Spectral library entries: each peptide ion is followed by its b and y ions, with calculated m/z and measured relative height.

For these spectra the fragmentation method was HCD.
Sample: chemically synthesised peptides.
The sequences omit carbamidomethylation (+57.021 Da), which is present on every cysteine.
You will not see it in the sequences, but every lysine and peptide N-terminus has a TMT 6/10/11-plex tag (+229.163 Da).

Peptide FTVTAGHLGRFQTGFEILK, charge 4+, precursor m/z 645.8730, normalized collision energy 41
[
	376.28  999 <y1>
	377.24  380 <b1>
	472.26  90 <b7 2+>
	478.29  659 <b2>
	489.36  839 <y2>
	528.81  20 <b8 2+>
	557.32  30 <b9 2+>
	577.35  360 <b3>
	592.34  30 <y13 3+>
	602.44  220 <y3>
	635.37  80 <b10 2+>
	678.40  370 <b4>
	708.90  20 <b11 2+>
	749.44  230 <b5>
	762.94  30 <y11 2+>
	772.93  30 <b12 2+>
	806.46  509 <b6>
	819.48  40 <y12 2+>
	823.45  40 <b13 2+>
	851.96  70 <b14 2+>
	925.50  20 <b15 2+>
	935.58  30 <y6>
	943.52  50 <b7>
	1056.60  20 <b8>
]

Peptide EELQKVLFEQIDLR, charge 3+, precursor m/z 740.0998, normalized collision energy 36
[
	175.12  130 <y1>
	288.20  999 <y2>
	359.21  50 <b1>
	403.23  10 <y3>
	488.26  60 <b2>
	543.83  130 <b5 2+>
	593.37  160 <b6 2+>
	601.34  30 <b3>
	644.37  40 <y5>
	649.91  160 <b7 2+>
	723.44  80 <b8 2+>
	729.40  30 <b4>
	745.45  10 <y10 2+>
	773.42  20 <y6>
	787.96  100 <b9 2+>
	809.48  10 <y11 2+>
	851.99  90 <b10 2+>
	866.02  20 <y12 2+>
	908.53  20 <b11 2+>
	920.48  40 <y7>
	930.54  30 <y13 2+>
	966.05  320 <b12 2+>
	1022.59  20 <b13 2+>
	1033.57  50 <y8>
	1132.64  20 <y9>
]

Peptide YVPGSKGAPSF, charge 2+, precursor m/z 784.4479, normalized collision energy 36
[
	166.09  10 <y1>
	253.12  50 <y2>
	350.17  180 <y3>
	393.23  490 <b1>
	421.21  20 <y4>
	492.30  849 <b2>
	538.80  110 <y9 2+>
	545.84  120 <b6 2+>
	574.35  280 <b7 2+>
	589.35  10 <b3>
	609.87  619 <b8 2+>
	646.38  60 <b4>
	658.39  40 <b9 2+>
	701.91  120 <b10 2+>
	733.41  60 <b5>
	835.49  100 <y6>
	922.52  100 <y7>
	979.54  110 <y8>
	1076.59  999 <y9>
	1090.67  20 <b6>
	1147.69  50 <b7>
	1175.66  80 <y10>
	1218.72  50 <b8>
]

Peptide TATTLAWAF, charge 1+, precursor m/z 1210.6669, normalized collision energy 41
[
	331.22  659 <b1>
	402.26  699 <b2>
	503.30  939 <b3>
	604.35  999 <b4>
	717.43  460 <b5>
	788.47  220 <b6>
]

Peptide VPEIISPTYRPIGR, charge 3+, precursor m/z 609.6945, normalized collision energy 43
[
	175.12  320 <y1>
	232.14  80 <y2>
	299.69  10 <y5 2+>
	329.24  999 <b1>
	345.22  30 <y3>
	381.22  50 <y6 2+>
	426.29  20 <b2>
	442.28  420 <y4>
	480.27  110 <y8 2+>
	523.79  80 <y9 2+>
	555.33  669 <b3>
	580.33  50 <y10 2+>
	636.87  110 <y11 2+>
	668.42  300 <b4>
	693.40  10 <b10 2+>
	701.40  50 <y12 2+>
	749.92  330 <y13 2+>
	781.50  40 <b5>
	868.53  20 <b6>
	959.54  50 <y8>
	1046.57  50 <y9>
	1159.66  20 <y10>
]

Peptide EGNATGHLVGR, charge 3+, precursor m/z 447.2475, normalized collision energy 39
[
	175.12  270 <y1>
	232.14  190 <y2>
	291.18  300 <y5 2+>
	319.69  80 <y6 2+>
	331.21  719 <y3>
	359.21  150 <b1>
	370.21  30 <y7 2+>
	405.73  10 <y8 2+>
	416.23  220 <b2>
	444.29  999 <y4>
	448.72  80 <b7 2+>
	491.26  20 <y10 2+>
	505.27  10 <b8 2+>
	530.28  869 <b3>
	581.35  180 <y5>
	601.31  330 <b4>
	638.37  340 <y6>
	702.36  190 <b5>
	739.42  90 <y7>
	759.38  360 <b6>
	810.46  20 <y8>
	896.44  10 <b7>
	981.52  20 <y10>
]

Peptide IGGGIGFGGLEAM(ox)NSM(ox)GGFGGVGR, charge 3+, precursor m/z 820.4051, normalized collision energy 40
[
	175.12  260 <y1>
	232.14  230 <y2>
	331.21  50 <y3>
	343.25  260 <b1>
	388.23  120 <y4>
	400.28  90 <b2>
	445.25  270 <y5>
	457.30  100 <b3>
	514.32  440 <b4>
	592.32  140 <y6>
	627.40  370 <b5>
	649.34  130 <y7>
	684.42  919 <b6>
	706.36  440 <y8>
	831.49  300 <b7>
	853.40  70 <y9>
	888.51  310 <b8>
	940.43  40 <y10>
	945.54  999 <b9>
	973.45  80 <y20 2+>
	1054.47  50 <y11>
	1058.62  200 <b10>
	1187.66  170 <b11>
	1258.70  100 <b12>
]